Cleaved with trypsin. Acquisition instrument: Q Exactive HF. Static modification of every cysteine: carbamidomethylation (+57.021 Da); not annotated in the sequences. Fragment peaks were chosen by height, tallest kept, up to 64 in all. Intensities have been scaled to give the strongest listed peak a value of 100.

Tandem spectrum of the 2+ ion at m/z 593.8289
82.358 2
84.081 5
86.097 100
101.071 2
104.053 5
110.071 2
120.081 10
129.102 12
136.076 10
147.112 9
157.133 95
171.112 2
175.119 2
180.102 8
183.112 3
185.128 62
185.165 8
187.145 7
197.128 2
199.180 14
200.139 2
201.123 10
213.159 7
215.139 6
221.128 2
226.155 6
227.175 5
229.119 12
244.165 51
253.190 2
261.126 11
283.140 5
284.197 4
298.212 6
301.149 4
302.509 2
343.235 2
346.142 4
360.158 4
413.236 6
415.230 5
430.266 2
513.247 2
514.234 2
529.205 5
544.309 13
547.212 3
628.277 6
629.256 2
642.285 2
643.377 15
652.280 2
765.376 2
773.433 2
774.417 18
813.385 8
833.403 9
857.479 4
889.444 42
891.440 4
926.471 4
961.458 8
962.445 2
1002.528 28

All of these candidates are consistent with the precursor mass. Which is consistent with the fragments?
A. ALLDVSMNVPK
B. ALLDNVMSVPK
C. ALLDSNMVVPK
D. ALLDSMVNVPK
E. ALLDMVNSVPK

Choice E, ALLDMVNSVPK. Matched b and y fragment ions: 9 for A, 10 for B, 9 for C, 9 for D and 12 for E.

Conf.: 0.99
Fragment ions: 147.112 (y_1); 244.165 (y_2); 343.235 (y_3); 430.266 (y_4); 544.309 (y_5); 643.377 (y_6); 774.417 (y_7); 889.444 (y_8); 1002.528 (y_9); 185.128 (b_2); 298.212 (b_3); 413.236 (b_4); 129.102 (y_1-H2O); 226.155 (y_2-H2O); 926.471 (b_9-NH3); 157.133 (a_2); 197.128 (int(VP)); 199.180 (int(LL-CO)); 201.123 (int(LD-CO)); 227.175 (int(LL)); 229.119 (int(LD)); 283.140 (int(VNS-H2O)); 301.149 (int(VNS)); 346.142 (int(DMV)); 360.158 (int(LDM)); 84.081 (imm K-NH3); 86.097 (imm L/I); 104.053 (imm M)